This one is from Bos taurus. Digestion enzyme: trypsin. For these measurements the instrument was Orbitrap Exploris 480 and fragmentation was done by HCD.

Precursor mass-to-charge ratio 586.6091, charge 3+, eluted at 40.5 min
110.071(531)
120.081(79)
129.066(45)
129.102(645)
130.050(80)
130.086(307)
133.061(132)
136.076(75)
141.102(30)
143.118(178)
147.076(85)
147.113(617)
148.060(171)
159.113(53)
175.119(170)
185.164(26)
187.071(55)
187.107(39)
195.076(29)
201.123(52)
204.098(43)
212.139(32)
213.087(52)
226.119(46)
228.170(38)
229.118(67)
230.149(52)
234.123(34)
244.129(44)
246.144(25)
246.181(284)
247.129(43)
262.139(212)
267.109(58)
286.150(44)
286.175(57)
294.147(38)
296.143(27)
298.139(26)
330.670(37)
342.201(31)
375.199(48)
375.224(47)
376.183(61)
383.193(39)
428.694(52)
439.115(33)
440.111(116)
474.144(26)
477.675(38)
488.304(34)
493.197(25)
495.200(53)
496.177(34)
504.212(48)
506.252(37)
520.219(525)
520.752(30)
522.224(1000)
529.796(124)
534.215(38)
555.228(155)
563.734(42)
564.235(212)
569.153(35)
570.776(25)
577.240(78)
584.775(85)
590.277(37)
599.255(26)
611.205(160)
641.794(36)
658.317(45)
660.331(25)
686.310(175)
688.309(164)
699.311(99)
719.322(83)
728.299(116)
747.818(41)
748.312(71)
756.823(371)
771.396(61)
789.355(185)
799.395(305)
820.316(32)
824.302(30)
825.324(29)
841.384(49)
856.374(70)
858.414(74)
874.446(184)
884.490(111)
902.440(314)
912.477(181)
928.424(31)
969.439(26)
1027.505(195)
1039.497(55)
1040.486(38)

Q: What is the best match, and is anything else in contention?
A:
  GLMRDDTIHENDDVK	0.99

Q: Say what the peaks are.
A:
y1-H2O	129.102
y1	147.113
imm(H)	110.071
b13(2+)	756.823
b8	902.440
y1-NH3	130.086
y2	246.181
b7	789.355
a8	874.446
a2	143.118
b6	688.309
b12(2+)	699.311
b10(2+)	584.775
y6	719.322
b13-NH3(2+)	748.312
y7	856.374
b9	1039.497
y7(2+)	428.694
b13-H2O(2+)	747.818
y2-H2O	228.170
y5	590.277
b11(2+)	641.794
internal-HEND	496.177
internal-ENDD	474.144

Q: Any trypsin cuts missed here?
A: No cut occurred after R4, so the count is 1.